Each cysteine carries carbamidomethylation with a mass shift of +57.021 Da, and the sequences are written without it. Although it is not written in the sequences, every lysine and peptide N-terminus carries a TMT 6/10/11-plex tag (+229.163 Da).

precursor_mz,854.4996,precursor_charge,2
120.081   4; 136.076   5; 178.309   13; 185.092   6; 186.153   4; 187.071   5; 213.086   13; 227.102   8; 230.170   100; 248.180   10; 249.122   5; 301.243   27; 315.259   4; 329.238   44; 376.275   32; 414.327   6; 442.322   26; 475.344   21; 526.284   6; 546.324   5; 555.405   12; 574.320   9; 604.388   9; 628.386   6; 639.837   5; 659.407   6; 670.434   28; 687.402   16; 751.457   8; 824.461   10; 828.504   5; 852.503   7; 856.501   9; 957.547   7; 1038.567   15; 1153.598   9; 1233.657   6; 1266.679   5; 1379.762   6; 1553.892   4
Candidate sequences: {"VLLDGETFEVK": "very strong"}
Chemical formula: C73[13C]8H132N14[15N]2O23; Monoisotopic mass: 1706.9860 Da; Error: -0.8 ppm; Explained intensity: 75%; Cleavages seen: 9 of 10; Measured neutral mass: 1706.985 Da; Termini: one end was not made by the enzyme; Order not fixed by the main ion series: G5-E6
Fragment annotation:
mz,ion
230.170,intact tag
329.238,b1
376.275,y1
670.434,b4
301.243,a1
442.322,b2
475.344,y2
1038.567,y7
555.405,b3
604.388,y3
856.501,b6
1153.598,y8
751.457,y4
957.547,b7
852.503,y5
1379.762,y10
1233.657,b9
414.327,a2
187.071,internal GE
1266.679,y9
828.504,a6
249.122,internal TF
120.081,imm. F

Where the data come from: The sample originates from Mus musculus. Experimental condition: material: jejunal tissue. Protein cleavage by trypsin. Peptides were fragmented with HCD and the spectra were recorded on Orbitrap Fusion Lumos.